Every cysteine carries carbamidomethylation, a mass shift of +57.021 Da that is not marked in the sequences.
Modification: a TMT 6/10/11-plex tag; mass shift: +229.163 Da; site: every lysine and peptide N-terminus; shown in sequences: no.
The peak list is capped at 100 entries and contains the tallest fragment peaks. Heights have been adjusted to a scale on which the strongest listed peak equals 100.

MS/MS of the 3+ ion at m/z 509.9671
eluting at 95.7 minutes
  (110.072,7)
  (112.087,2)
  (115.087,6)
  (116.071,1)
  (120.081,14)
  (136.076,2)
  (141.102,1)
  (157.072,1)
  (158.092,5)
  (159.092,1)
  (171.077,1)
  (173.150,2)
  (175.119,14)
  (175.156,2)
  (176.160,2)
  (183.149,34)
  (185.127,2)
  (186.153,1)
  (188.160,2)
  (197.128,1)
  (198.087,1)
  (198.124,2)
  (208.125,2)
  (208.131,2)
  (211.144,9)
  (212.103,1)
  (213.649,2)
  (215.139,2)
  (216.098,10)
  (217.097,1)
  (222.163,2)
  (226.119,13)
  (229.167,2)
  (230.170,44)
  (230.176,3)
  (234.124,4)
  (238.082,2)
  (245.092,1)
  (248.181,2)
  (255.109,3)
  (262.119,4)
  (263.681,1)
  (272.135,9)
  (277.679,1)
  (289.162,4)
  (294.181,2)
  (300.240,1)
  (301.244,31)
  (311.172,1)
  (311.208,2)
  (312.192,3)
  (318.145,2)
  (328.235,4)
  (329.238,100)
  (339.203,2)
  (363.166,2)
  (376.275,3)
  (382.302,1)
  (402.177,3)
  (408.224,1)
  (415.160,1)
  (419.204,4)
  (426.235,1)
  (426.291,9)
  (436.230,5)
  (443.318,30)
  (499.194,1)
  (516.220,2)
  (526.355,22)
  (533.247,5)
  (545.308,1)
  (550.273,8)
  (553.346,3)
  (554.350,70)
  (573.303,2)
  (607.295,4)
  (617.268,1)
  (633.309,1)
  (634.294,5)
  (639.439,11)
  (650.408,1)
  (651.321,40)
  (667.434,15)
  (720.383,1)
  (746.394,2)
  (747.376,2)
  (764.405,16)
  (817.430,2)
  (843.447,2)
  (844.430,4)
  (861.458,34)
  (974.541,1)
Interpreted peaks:
175.119 y1
289.162 y2
436.230 y3
550.273 y4
651.321 y5
764.405 y6
861.458 y7
974.541 y8
329.238 b1
426.291 b2
554.350 b3
667.434 b4
158.092 y1-NH3
272.135 y2-NH3
419.204 y3-NH3
533.247 y4-NH3
633.309 y5-H2O
634.294 y5-NH3
746.394 y6-H2O
747.376 y6-NH3
843.447 y7-H2O
844.430 y7-NH3
650.408 b4-NH3
301.244 a1
526.355 a3
639.439 a4
183.149 int LP-CO
197.128 int IT-H2O
198.087 int TN-H2O
198.124 int PQ-CO
211.144 int LP
215.139 int IT
216.098 int TN
226.119 int PQ
234.124 int NF-CO
262.119 int NF
294.181 int PIT-H2O
312.192 int PIT
339.203 int PQL
363.166 int TNF
426.235 int PITN
573.303 int PITNF
112.087 immonium R-NH3
120.081 immonium F
230.170 tag ion
Top candidate: VPQLPITNFNR
Confidence: near certain
PTMs: only the fixed ones
Elemental formula: C67[13C]4H115N18[15N]O18
Monoisotopic mass: 1526.8772 Da
Matched intensity: 82%
Bonds covered: 10 of 10
Organism: Homo sapiens
Measured neutral mass: 1526.879 Da
Order not shown by the fragments: none

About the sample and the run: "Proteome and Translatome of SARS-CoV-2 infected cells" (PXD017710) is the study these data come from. The sample originates from Homo sapiens. Sample conditions: run type: fraction series; material: cells; fraction: 8. The sample was digested using trypsin. The measurements used Q Exactive HF as the mass spectrometer and HCD for fragmentation.